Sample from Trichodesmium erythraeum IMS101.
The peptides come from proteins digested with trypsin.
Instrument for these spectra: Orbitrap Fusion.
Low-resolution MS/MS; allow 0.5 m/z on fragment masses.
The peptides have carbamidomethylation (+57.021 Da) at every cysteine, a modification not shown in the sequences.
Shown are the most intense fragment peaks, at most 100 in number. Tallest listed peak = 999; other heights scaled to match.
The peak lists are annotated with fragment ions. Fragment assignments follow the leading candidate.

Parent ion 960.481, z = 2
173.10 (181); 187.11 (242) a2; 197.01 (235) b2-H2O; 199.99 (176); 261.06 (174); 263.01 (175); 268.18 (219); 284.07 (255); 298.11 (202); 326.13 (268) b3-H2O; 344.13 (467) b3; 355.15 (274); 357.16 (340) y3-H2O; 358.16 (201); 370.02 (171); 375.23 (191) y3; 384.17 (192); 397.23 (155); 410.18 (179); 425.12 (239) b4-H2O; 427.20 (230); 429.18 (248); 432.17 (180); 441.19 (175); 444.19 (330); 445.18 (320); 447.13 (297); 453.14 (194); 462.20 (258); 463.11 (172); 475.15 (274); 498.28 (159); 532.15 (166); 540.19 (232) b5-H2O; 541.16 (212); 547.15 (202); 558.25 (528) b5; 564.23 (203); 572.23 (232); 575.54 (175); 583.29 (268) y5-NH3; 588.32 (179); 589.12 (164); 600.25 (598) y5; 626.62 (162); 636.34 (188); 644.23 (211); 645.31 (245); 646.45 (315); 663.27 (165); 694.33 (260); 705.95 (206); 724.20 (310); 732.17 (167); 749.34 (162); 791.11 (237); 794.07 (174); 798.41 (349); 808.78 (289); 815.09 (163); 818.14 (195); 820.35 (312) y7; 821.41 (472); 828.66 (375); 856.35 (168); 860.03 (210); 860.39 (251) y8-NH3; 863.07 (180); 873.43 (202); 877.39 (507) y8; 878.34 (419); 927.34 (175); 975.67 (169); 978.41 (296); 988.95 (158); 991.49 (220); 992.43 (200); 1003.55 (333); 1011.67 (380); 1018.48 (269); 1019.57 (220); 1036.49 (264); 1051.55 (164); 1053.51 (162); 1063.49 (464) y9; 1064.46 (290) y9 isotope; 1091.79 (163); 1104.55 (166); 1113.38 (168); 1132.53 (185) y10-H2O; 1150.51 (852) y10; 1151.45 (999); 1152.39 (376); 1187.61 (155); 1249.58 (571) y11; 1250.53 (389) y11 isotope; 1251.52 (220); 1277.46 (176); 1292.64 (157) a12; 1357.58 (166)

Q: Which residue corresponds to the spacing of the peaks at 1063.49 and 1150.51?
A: Gap of 87.02 observed, consistent with residue mass 87.03 for serine (S).

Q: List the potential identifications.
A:
1. LTEVDIVSWGGYPQAER, 99%

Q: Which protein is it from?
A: RNA-binding S4 (Tery_4198, Q10X22), residues 54 to 70.

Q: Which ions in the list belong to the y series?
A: y3, y5, y7, y8, y9, y10 and y11.

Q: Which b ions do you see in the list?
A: b3 and b5.